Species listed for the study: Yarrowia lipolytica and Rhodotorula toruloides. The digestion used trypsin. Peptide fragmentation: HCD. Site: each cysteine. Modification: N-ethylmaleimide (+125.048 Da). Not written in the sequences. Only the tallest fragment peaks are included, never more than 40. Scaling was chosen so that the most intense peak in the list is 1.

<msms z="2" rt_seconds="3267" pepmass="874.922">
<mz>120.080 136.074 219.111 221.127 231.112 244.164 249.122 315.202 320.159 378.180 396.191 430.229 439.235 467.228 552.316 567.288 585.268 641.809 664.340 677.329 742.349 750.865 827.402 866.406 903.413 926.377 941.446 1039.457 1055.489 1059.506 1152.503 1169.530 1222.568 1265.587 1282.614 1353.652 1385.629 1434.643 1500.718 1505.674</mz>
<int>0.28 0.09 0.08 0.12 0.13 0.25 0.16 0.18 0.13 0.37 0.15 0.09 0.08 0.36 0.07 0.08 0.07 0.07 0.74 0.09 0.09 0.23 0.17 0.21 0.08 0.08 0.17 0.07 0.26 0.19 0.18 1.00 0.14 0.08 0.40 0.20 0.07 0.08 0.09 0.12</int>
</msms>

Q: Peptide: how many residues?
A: Number of residues: 15.

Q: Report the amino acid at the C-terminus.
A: Lysine, K.

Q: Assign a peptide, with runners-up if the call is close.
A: FTFAINNNYPHDAPK
Chance of being right: 0.99

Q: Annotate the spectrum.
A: 120.080 immonium F | 136.074 immonium Y | 219.111 internal-FA | 221.127 a2 | 231.112 b2-H2O | 244.164 y2 | 249.122 b2 | 315.202 y3 | 320.159 internal-TFA | 378.180 b3-H2O | 396.191 b3 | 430.229 y4 | 439.235 a4 | 467.228 b4 | 567.288 y5 | 585.268 y10^2 | 641.809 y11^2 | 664.340 y6 | 677.329 y12^2 | 742.349 y13-NH3^2 | 750.865 y13^2 | 827.402 y7 | 866.406 parent-NH3^2 | 941.446 y8 | 1055.489 y9 | 1152.503 y10-NH3 | 1169.530 y10 | 1265.587 y11-NH3 | 1282.614 y11 | 1353.652 y12 | 1434.643 b12 | 1500.718 y13 | 1505.674 b13

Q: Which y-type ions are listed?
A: y2, y3, y4, y5, y6, y7, y8, y9, y10, y11, y12 and y13.